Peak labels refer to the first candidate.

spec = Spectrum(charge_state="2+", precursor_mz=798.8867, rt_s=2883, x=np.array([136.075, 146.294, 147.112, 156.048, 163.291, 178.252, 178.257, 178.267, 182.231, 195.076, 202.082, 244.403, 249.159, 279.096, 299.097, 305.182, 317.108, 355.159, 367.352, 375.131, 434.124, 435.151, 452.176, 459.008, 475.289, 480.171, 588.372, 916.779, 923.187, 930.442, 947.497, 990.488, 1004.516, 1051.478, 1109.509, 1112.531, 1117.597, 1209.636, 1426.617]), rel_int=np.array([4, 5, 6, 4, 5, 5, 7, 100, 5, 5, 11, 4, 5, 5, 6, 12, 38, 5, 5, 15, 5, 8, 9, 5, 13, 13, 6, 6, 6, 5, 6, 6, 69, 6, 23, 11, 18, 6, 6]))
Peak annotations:
136.075 → immonium Y
147.112 → y1
202.082 → b2
279.096 → int. DY
299.097 → b3-H2O
305.182 → y3
317.108 → b3
452.176 → a4
475.289 → y5
480.171 → b4
588.372 → y6
947.497 → y9
1004.516 → y10
1117.597 → y11
Leading candidate: SNDYIGGC[+71.0371]QLGISAK
Reliability: 0.70
Alternative assignments: something unlisted [0.30]
Observed mass: 1595.759 Da

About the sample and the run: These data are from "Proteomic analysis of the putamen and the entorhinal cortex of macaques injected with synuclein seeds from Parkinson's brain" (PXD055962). Conditions of this sample: organism: Papio (baboon). The proteins underwent trypsin digestion. Fragment spectra were generated by HCD and measured on Orbitrap Fusion Lumos.